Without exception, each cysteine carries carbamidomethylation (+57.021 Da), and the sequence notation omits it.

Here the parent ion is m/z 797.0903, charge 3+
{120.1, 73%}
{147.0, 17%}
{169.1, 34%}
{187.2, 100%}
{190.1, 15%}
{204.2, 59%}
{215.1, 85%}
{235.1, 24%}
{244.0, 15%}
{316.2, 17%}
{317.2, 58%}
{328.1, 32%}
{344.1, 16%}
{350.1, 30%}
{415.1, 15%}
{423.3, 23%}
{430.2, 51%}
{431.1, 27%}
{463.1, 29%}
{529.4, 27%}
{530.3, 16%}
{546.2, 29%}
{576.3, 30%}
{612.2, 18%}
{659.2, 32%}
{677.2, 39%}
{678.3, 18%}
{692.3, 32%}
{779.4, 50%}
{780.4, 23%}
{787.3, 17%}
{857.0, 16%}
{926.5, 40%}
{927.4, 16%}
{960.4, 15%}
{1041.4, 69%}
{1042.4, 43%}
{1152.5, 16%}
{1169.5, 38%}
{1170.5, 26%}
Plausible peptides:
* TLIMAM[Oxidation]PVSFLQDFSYVLLGK, 60%
* TLIM[Oxidation]AMPVSFLQDFSYVLLGK, 40%
Positional isomers that this scan does not fully resolve.
Source protein: Integrator complex subunit 8 (IntS8, A1ZAK1); Protein positions: 578-598
Annotated peaks for the leading candidate: 187.2 = a_2; 215.1 = b_2; 120.1 = Imm-F; 1041.4 = y_9; 204.2 = y_2; 317.2 = y_3; 430.2 = y_4; 779.4 = y_7; 1042.4 = y_9 isotope; 926.5 = y_8; 677.2 = b_6; 1169.5 = y_10; 659.2 = b_6-H2O; 692.3 = y_6; 328.1 = b_3; 529.4 = y_5; 1170.5 = y_10 isotope; 780.4 = y_7 isotope; 678.3 = b_6 isotope; 147.0 = y_1; 1152.5 = y_10-NH3; 927.4 = y_8 isotope; 857.0 = y_15++; 960.4 = b_9

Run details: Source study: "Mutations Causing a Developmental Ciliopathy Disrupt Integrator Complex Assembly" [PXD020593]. Species listed for the study: Drosophila melanogaster and Homo sapiens. The digesting enzyme was trypsin. These spectra were measured on Orbitrap Fusion. The fragment scans are low resolution (about ±0.5 m/z).